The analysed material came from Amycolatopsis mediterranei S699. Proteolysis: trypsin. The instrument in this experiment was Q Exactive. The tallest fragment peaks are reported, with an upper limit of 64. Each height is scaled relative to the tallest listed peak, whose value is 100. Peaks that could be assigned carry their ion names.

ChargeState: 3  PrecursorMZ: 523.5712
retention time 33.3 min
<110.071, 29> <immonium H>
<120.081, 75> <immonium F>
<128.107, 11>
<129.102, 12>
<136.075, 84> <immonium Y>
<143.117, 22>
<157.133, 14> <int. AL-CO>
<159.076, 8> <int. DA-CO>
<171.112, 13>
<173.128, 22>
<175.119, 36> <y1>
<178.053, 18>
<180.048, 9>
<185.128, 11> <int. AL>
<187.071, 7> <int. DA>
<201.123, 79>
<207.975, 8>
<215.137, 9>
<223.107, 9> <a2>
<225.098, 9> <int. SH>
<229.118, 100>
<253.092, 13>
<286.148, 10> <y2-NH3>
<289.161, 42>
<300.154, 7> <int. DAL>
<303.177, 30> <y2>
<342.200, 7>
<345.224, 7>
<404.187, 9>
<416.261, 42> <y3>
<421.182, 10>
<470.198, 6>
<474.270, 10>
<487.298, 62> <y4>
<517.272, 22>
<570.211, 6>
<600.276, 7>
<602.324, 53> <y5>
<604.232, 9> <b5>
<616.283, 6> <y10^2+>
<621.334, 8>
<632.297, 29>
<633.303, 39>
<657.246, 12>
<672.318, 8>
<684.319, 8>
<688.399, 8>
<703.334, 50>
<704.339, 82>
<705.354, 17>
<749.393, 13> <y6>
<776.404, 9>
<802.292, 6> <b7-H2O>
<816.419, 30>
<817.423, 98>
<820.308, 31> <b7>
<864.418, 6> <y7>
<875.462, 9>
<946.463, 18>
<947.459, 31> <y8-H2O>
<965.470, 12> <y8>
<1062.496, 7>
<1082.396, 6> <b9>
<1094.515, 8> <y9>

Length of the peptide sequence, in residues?
13 residues long.

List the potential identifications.
YSSHETDFDALQR [99%]
Another precursor seems to contribute: VEIADIDNR (2+), giving 229.118 -> b2 | 289.161 -> y2 | 342.200 -> b3 | 404.187 -> y3 | 517.272 -> y4 | 632.297 -> y5 | 703.334 -> y6 | 816.419 -> y7